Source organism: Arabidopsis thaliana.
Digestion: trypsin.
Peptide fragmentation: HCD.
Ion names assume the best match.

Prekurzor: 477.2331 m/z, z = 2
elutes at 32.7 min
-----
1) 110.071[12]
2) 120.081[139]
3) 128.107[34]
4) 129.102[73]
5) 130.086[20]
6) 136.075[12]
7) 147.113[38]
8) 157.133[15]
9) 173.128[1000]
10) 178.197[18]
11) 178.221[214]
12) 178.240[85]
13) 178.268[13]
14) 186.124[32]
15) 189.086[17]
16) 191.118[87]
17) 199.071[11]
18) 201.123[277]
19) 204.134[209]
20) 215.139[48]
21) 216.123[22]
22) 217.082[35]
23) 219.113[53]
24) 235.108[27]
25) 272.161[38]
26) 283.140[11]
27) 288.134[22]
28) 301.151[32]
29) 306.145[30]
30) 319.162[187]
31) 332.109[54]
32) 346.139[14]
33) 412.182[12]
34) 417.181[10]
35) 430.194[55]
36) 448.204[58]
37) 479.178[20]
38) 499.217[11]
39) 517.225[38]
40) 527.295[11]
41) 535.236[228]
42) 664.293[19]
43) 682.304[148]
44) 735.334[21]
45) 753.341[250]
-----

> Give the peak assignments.
173.13: a2+, 201.12: b2+, 753.34: y7+, 535.24: y5+, 204.13: y2+, 319.16: y3+, 682.30: y6+, 120.08: imm(F), 191.12: internal-AF-CO, 129.10: y1-H2O+, 448.20: y4+, 430.19: y4-H2O+, 332.11: internal-SED, 219.11: internal-AF, 272.16: b3+, 517.23: y5-H2O+, 147.11: y1+, 217.08: internal-SE, 186.12: y2-H2O+, 301.15: y3-H2O+, 306.15: internal-AFS, 235.11: internal-FS, 288.13: internal-AFS-H2O, 735.33: y7-H2O+, 130.09: y1-NH3+, 479.18: internal-FSED, 664.29: y6-H2O+, 189.09: internal-SE-CO, 199.07: internal-SE-H2O

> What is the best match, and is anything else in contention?
- SLAFSEDGK: 99%

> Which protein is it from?
U3 small nucleolar RNA-associated protein 18 homolog (At5g14050, Q9FMU5), residues 379 to 387 (shared; other genes: 2).

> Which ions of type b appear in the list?
b2 and b3.

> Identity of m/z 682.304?
Peak m/z 682.304 -> y6+: the last 6 residues (FSEDGK), charge 1+.

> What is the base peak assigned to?
m/z 173.128 = a2+; the first 2 residues (SL), charge 1+, minus CO.